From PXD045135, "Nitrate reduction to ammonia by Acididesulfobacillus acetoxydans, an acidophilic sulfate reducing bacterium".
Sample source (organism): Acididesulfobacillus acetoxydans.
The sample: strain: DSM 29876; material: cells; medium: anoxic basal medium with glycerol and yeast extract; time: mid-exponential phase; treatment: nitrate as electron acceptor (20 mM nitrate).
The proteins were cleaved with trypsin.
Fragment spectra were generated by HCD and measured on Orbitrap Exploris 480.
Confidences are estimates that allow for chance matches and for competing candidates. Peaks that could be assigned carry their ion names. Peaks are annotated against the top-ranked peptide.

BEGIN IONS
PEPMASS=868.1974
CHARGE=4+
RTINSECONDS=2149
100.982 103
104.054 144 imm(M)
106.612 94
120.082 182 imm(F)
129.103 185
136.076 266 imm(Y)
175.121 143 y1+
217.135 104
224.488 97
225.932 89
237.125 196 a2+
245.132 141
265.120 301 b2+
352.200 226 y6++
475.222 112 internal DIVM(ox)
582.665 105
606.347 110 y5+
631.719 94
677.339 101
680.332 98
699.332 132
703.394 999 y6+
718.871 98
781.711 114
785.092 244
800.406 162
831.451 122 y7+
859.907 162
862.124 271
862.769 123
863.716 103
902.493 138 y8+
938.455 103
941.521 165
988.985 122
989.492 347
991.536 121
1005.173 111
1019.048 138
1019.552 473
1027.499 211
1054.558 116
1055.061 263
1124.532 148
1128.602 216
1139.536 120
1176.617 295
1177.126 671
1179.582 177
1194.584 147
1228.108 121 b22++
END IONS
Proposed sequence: TYLPGLSKDIVM(ox)VPLMHDSPDELAQPFGQVR [30%] / TYLPGLSKDIVMVPLM(ox)HDSPDELAQPFGQVR [25%]
Too few site-determining ions to place the modification firmly.
Precursor neutral mass: 3468.760 Da